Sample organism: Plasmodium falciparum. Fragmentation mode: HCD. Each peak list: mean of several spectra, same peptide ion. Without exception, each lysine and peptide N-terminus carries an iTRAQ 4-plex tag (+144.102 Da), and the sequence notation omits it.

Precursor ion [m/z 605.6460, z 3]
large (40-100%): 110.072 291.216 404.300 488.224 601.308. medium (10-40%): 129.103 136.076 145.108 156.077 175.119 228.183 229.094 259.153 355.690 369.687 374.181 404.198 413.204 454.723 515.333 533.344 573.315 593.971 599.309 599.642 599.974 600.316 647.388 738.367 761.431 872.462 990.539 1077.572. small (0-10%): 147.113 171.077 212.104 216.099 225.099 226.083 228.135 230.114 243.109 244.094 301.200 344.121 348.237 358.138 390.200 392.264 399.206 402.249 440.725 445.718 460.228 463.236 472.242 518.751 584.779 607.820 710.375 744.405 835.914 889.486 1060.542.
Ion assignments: 291.216 [y1+], 404.300 [y2+], 533.344 [y3+], 647.388 [y4+], 761.431 [y5+], 889.486 [y6+], 990.539 [y7+], 1077.572 [y8+], 607.820 [y9++], 259.153 [b1+], 374.181 [b2+], 488.224 [b3+], 601.308 [b4+], 738.367 [b5+], 369.687 [b5++], 413.204 [b6++], 584.779 [b9++], 515.333 [y3-H2O+], 744.405 [y5-NH3+], 872.462 [y6-NH3+], 1060.542 [y8-NH3+], 599.309 [y9-NH3++], 404.198 [b6-H2O++], 454.723 [b7-H2O++], 518.751 [b8-H2O++], 460.228 [a3+], 573.315 [a4+], 710.375 [a5+], 599.642 [precursor-H2O+++], 599.974 [precursor-NH3+++], 212.104 [internal TQ-H2O], 216.099 [internal NE-CO], 225.099 [internal HS], 226.083 [internal NE-H2O], 228.135 [internal NI], 229.094 [internal NN], 230.114 [internal TQ], 243.109 [internal QN], 244.094 [internal NE], 358.138 [internal NNE], 110.072 [H immonium], 145.108 [intact tag], 600.316 [precursor-NH3+++ isotope]
Leading candidate: NDNIHSTQNNELK (99%)
Theoretical neutral mass: 1813.9162 Da; Intensity explained: 82%; Bond coverage: 12 of 12